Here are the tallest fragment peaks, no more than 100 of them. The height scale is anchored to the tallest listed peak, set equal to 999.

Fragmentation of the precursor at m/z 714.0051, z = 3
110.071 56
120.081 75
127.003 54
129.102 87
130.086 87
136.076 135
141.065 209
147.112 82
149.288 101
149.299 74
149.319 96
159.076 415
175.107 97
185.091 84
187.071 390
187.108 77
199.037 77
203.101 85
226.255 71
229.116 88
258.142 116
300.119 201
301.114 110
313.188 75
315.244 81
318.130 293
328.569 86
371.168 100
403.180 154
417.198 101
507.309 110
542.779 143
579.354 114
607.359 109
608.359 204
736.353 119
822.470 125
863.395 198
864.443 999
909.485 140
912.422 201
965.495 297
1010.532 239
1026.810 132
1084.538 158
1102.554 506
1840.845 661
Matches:
* GEIDANYFQHTPYLNTEK, fairly confident, 90%
Formula: C96H138N24O32 | Explained intensity: 52% | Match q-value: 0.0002 | Measured neutral mass: 2138.993 Da
Peaks accounted for:
y7: 864.443
y15: 1840.845
y9: 1102.554
a2: 159.076
b2: 187.071
y8: 965.495
y9-H2O: 1084.538
immonium Y: 136.076
y2-H2O: 258.142
internal DAN: 301.114
internal ID: 229.116
y1-H2O: 129.102
y1-NH3: 130.086
y1: 147.112
immonium F: 120.081
immonium H: 110.071

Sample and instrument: organism=Staphylococcus aureus. The digestion used trypsin. Spectrometer: Orbitrap Fusion Lumos.